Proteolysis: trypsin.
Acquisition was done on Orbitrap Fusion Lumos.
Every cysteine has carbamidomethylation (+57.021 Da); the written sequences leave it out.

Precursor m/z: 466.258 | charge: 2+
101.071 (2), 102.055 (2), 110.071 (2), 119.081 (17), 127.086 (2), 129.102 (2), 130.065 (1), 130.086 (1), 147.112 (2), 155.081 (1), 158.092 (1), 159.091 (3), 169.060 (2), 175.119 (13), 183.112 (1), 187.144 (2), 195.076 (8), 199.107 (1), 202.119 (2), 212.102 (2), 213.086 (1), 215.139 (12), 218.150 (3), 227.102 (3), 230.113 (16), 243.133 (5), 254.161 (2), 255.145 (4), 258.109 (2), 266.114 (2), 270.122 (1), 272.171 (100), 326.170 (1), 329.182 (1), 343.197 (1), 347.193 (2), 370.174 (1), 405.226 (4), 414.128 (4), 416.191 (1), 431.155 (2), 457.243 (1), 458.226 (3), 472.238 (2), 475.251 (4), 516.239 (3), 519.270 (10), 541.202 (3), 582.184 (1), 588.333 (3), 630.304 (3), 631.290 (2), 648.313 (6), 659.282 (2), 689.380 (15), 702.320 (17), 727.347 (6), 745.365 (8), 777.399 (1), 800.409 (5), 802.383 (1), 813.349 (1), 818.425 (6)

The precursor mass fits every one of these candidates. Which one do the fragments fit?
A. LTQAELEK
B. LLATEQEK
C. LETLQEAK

C fits best. The b and y ions that match come to 4 for A, 2 for B and 8 for C.

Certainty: confident, 99%
What each peak is:
- 101.071: immonium Q
- 102.055: immonium E
- 129.102: y1-H2O
- 130.086: y1-NH3
- 147.112: y1
- 215.139: a2
- 218.150: y2
- 243.133: b2
- 326.170: b3-H2O
- 329.182: y3-H2O
- 347.193: y3
- 457.243: y4-H2O
- 458.226: y4-NH3
- 475.251: y4
- 588.333: y5
- 689.380: y6
- 800.409: y7-H2O
- 818.425: y7